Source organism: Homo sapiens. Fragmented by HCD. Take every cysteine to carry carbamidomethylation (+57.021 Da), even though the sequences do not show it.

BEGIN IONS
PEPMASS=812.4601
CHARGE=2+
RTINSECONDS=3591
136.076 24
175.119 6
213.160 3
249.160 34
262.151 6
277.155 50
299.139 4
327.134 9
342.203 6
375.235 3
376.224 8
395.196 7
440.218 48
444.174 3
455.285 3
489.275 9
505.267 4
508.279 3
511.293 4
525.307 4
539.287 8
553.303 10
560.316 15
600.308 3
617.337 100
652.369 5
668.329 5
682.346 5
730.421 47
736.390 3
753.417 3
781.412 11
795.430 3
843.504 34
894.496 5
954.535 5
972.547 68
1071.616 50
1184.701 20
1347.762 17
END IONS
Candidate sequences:
* IYYLVELLGANLSR [0.99]
Chemical formula: C76H122N18O21; Matched intensity: 95%; From protein: Putative nuclease HARBI1 (HARBI1, Q96MB7); Protein positions: 46-59
Peak annotations: 175.119 y(1), 262.151 y(2), 375.235 y(3), 489.275 y(4), 560.316 y(5), 617.337 y(6), 730.421 y(7), 843.504 y(8), 972.547 y(9), 1071.616 y(10), 1184.701 y(11), 1347.762 y(12), 277.155 b(2), 440.218 b(3), 553.303 b(4), 652.369 b(5), 781.412 b(6), 894.496 b(7), 600.308 y(6)-NH3, 954.535 y(9)-H2O, 249.160 a(2), 525.307 a(4), 753.417 a(6), 213.160 internal-LV, 299.139 internal-YY-CO, 327.134 internal-YY, 342.203 internal-LVE, 376.224 internal-YLV, 455.285 internal-LVEL, 505.267 internal-YLVE, 539.287 internal-YYLV, 136.076 Y immonium